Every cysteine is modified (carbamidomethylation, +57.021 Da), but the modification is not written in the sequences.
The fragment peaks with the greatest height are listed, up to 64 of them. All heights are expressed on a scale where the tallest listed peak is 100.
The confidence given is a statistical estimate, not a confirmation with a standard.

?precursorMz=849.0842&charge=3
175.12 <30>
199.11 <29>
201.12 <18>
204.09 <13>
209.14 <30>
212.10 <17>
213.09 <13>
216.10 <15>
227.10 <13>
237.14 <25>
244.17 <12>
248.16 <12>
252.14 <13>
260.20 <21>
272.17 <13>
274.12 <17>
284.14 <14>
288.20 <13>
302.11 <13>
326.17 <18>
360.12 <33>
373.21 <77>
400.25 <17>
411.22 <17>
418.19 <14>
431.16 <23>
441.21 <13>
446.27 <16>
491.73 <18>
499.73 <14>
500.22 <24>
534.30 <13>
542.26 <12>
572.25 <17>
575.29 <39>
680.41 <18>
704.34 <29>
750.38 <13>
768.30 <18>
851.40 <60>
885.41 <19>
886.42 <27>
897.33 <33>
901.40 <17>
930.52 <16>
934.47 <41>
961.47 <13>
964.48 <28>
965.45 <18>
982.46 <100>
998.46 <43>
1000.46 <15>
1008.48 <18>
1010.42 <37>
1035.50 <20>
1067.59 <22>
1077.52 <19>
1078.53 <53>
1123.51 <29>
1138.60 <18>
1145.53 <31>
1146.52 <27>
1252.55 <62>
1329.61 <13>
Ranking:
1. TTNTPNPLDAIETVNLFQ(deam)SQANR (very likely)
Modifications: deamidation on Q18
Molecular formula: C108H173N31O40
Precursor error: -5.8 ppm
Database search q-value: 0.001
Assignments: y1 at 175.12; b4 at 418.19; y5 at 575.29; y6 at 704.34; y7 at 851.40; y8 at 964.48; b10-NH3 at 1008.48; y9 at 1078.53

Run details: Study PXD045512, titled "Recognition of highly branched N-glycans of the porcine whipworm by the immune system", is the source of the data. Sample organism: Trichuris suis. The protease used was trypsin. Run on Q Exactive.